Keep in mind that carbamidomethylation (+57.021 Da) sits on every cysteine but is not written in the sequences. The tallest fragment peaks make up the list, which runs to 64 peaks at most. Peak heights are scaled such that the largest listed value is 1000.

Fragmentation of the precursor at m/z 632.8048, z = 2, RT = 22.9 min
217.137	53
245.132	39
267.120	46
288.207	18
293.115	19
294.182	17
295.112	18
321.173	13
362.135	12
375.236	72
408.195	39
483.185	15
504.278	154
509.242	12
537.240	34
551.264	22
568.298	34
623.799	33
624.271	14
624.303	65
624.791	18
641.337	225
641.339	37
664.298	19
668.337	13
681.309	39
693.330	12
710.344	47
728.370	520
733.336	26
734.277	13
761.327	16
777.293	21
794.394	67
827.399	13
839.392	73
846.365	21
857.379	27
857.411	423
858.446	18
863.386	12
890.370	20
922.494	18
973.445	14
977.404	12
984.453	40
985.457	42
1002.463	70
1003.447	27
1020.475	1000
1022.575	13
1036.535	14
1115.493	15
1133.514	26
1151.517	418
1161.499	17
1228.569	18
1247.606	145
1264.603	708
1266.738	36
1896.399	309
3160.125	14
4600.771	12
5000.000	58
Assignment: IMYESHESLR
Reliability: 0.50
Not ruled out: LMYESHESLR 0.50
Identified fragments (top candidate):
| m/z | ion |
|---|---|
| 288.207 | y(2) +LR |
| 375.236 | y(3) +S |
| 504.278 | y(4) +E |
| 641.337 | y(5) +H |
| 321.173 | y(5) 2+ |
| 728.370 | y(6) +S |
| 857.411 | y(7) +E |
| 1020.475 | y(8) +Y |
| 1151.517 | y(9) +M |
| 245.132 | b(2) +IM |
| 408.195 | b(3) +Y |
| 537.240 | b(4) +E |
| 624.271 | b(5) +S |
| 761.327 | b(6) +H |
| 890.370 | b(7) +E |
| 977.404 | b(8) +S |
| 1002.463 | y(8)-H2O |
| 1003.447 | y(8)-NH3 |
| 1133.514 | y(9)-H2O |
| 217.137 | a(2) |
| 509.242 | a(4) |
| 733.336 | a(6) |
| 623.799 | precursor-H2O 2+ |
| 1264.603 | precursor |
| 293.115 | int(YE) |
| 295.112 | int(MY) |
| 483.185 | int(ESHE) |

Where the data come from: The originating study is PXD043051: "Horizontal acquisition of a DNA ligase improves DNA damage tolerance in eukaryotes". Sample from Adineta vaga. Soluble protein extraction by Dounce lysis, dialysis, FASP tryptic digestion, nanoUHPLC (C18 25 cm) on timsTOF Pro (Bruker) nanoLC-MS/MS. Conditions of this sample: material: whole animal soluble protein extract. For digestion, trypsin was used. Which instrument? timsTOF Pro.